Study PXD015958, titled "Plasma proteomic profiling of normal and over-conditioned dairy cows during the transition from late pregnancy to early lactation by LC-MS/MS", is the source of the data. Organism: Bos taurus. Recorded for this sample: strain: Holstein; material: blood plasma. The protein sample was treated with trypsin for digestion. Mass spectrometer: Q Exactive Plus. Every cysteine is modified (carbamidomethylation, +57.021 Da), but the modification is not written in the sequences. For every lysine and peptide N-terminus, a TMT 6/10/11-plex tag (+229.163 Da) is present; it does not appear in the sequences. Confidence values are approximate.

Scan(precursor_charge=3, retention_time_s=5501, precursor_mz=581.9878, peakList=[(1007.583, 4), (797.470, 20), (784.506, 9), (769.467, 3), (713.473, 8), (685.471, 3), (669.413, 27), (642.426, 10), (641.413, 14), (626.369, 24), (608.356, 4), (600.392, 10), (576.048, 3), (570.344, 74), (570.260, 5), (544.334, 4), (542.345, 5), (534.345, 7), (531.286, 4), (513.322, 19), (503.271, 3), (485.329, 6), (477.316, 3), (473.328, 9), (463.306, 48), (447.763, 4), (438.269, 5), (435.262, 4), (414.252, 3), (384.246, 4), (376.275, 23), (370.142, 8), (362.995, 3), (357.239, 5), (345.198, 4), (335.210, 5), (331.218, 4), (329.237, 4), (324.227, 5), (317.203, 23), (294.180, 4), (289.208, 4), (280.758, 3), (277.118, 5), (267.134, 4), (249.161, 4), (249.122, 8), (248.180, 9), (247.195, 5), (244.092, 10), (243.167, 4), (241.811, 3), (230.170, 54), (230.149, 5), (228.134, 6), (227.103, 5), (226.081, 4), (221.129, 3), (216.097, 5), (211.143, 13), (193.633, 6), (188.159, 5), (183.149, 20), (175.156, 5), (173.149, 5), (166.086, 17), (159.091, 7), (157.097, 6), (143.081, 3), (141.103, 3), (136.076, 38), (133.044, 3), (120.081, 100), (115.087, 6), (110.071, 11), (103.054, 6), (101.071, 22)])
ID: SPVGVQPILNENTF, very high, 99%
Molecular formula: C76[13C]4H127N18[15N]O24
Calculated mass: 1742.9406 Da
Precursor mass error: +0.6 ppm
Cleavages seen: 8 of 13
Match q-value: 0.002
Organism: Bos taurus
Neutral mass: 1742.942 Da
Stretches of unproven order: P7-N12
Peaks accounted for:
- 166.086: y1
- 267.134: y2
- 317.203: b1
- 414.252: b2
- 513.322: b3
- 570.344: b4
- 669.413: b5
- 797.470: b6
- 249.122: y2-H2O
- 289.208: a1
- 485.329: a3
- 542.345: a4
- 641.413: a5
- 324.227: int. PIL
- 438.269: int. VQPI
- 101.071: imm. Q
- 120.081: imm. F
- 230.170: cleaved tag